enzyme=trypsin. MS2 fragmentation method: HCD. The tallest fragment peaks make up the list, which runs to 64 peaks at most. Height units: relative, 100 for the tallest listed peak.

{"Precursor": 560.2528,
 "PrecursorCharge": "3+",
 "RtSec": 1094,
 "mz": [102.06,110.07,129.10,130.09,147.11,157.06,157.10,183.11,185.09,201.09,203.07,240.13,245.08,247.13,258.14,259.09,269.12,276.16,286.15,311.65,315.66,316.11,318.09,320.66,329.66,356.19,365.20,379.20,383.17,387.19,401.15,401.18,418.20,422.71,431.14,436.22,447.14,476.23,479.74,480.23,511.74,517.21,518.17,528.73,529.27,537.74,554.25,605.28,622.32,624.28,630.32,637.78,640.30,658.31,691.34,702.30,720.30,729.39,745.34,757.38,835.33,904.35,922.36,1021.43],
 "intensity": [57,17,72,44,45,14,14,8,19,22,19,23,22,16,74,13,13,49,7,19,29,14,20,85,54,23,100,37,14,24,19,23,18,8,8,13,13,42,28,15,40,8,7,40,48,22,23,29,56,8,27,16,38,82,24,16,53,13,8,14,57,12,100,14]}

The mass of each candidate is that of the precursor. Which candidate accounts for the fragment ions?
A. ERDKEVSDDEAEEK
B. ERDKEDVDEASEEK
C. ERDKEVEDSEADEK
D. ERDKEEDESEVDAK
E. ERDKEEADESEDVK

A; ERDKEVSDDEAEEK. A count of matched b and y ions gives 20 for A, 10 for B, 12 for C, 7 for D and 7 for E.

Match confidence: 0.99
Explained peaks:
922.36,y8
320.66,b5-H2O++
658.31,b5
258.14,y2-H2O
129.10,y1-H2O
835.33,y7
102.06,a1
329.66,b5++
720.30,y6
276.16,y2
529.27,b4
147.11,y1
130.09,y1-NH3
476.23,y4
528.73,b9-H2O++
640.30,b5-H2O
379.20,b6++
605.28,y5
630.32,a5
387.19,y3-H2O
401.18,b3
554.25,p-H2O+++
201.09,internal-EA
537.74,b9++
245.08,internal-DE
318.09,internal-SDD
203.07,internal-SD
637.78,b11++
702.30,b12++
480.23,b8++
757.38,b6
1021.43,y9
316.11,internal-DEA
383.17,b3-H2O
259.09,internal-EE
447.14,internal-SDDE
269.12,b2-NH3
729.39,a6
904.35,y8-H2O
422.71,b7++
431.14,internal-DDEA
286.15,b2